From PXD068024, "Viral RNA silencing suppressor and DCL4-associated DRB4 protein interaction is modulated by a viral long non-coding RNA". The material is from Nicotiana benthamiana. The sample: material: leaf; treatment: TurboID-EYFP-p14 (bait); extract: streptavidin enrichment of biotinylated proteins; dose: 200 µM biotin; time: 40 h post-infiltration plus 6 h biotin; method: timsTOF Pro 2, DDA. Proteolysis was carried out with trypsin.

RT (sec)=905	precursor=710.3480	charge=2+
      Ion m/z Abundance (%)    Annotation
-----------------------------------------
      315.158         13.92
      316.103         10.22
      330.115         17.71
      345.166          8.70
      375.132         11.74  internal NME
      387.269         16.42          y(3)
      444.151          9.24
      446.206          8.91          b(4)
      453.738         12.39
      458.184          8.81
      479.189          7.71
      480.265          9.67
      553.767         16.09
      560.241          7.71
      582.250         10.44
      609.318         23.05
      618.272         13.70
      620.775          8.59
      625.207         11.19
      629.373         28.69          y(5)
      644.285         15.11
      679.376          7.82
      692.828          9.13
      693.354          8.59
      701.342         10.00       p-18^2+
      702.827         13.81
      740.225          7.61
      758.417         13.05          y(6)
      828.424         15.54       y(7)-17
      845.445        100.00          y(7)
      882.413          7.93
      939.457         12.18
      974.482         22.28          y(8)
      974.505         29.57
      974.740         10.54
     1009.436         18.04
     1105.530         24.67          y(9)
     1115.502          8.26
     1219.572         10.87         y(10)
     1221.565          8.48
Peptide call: LSNMESENQVLR
Reliability: 99%
Other candidates: none
Monoisotopic mass: 1418.6824 Da
Precursor mass error: -0.7 ppm
Share of listed intensity explained: 43%
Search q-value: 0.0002